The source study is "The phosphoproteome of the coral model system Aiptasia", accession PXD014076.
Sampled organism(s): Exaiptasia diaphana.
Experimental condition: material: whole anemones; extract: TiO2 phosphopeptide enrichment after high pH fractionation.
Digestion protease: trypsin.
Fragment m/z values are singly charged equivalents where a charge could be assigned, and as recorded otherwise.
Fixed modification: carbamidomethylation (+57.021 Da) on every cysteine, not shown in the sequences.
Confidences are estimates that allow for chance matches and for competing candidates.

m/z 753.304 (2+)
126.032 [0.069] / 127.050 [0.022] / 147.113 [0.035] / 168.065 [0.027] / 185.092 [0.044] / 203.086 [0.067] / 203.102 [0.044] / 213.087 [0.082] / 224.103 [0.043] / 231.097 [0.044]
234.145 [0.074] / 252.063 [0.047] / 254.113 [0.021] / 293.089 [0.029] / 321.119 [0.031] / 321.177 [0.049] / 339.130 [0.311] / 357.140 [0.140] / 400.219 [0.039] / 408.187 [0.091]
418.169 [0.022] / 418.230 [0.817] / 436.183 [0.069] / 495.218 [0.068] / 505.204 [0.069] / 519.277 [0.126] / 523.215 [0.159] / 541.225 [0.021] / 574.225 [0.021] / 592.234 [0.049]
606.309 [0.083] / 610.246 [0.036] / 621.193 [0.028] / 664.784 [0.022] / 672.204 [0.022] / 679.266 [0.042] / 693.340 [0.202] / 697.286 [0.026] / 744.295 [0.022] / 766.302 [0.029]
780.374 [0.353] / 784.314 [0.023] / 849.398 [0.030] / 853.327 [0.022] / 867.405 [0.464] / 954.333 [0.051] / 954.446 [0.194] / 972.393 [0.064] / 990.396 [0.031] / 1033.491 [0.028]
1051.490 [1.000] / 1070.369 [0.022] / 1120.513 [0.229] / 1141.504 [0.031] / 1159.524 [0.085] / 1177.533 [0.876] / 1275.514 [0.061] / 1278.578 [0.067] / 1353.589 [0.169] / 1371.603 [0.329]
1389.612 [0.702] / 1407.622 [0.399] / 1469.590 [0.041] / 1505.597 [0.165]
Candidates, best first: {"ETGS(+79.97)PSSSSSTPSSK": "99%"}
Molecular formula: C55H93N16O31P; Cleavages seen: 12 of 14; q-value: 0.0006; Protein match: Groucho/TLE N-terminal Q-rich domain-containing protein (A0A913Y7V6); Location: 281-295; Protein's organism: Exaiptasia diaphana; Residues the ladder does not order: E1-T2, G3-S4
Peak assignments:
147.11 y1
234.15 y2
321.18 y3
418.23 y4
519.28 y5
606.31 y6
693.34 y7
780.37 y8
867.41 y9
954.45 y10
1051.49 y11
1275.51 y13
231.10 b2
400.22 y4-H2O
849.40 y9-H2O
1120.51 y12-H3PO4
1177.53 y13-H3PO4
1278.58 y14-H3PO4
213.09 b2-H2O
357.14 b4-H3PO4
541.23 b6-H3PO4
621.19 b6-H2O
990.40 b11-H3PO4
1070.37 b11-H2O
203.10 a2
744.30 parent-H2O^2
1505.60 parent
185.09 PS internal